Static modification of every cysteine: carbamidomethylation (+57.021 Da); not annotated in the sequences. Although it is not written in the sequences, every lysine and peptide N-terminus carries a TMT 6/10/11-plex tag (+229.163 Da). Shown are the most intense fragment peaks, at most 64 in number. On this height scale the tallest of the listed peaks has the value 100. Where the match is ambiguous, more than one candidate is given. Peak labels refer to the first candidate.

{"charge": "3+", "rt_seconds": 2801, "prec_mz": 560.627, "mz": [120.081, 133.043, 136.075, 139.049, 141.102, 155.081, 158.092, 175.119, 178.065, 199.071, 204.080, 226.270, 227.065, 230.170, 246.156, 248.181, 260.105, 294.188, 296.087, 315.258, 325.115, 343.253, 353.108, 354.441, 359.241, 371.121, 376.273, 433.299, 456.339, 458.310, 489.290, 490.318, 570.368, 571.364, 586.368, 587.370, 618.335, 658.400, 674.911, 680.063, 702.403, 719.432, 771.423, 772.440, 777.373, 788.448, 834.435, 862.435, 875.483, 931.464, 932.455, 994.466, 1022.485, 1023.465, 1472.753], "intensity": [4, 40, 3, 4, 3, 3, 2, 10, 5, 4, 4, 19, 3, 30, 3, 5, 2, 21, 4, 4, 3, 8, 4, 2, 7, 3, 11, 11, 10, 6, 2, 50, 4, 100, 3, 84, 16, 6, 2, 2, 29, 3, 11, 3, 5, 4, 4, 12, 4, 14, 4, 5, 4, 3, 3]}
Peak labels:
mz,ion
376.273,y1 +K
433.299,y2 +G
490.318,y3 +G
587.370,y4 +P
294.188,y4^2+
658.400,y5 +A
343.253,b1 +I
456.339,b2 +L
571.364,b3 +D
702.403,b4 +M
862.435,b5 +C
315.258,a1
834.435,a5
155.081,internal PG
133.043,immonium C(cam)
230.170,cleaved tag
Best match: ILDMCCAPGGK - secure
Modified residues: only the fixed ones
Molecular formula: C65[13C]8H124N16[15N]2O20S3
Explained intensity: 68%
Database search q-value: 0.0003
Protein match: 28S rRNA (cytosine(4447)-C(5))-methyltransferase (NOP2, P46087)
Location: 388-398
Species: Homo sapiens

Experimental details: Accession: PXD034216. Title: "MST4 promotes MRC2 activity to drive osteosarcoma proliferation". Sampled organism(s): Homo sapiens. Conditions of this sample: strain: SaOS-2; material: osteosarcoma cells; tmt mix: MST4 overexpression and empty vector control, three replicates each. Protein digestion was performed with trypsin. Instrument used: Orbitrap Fusion. Fragmentation used: HCD.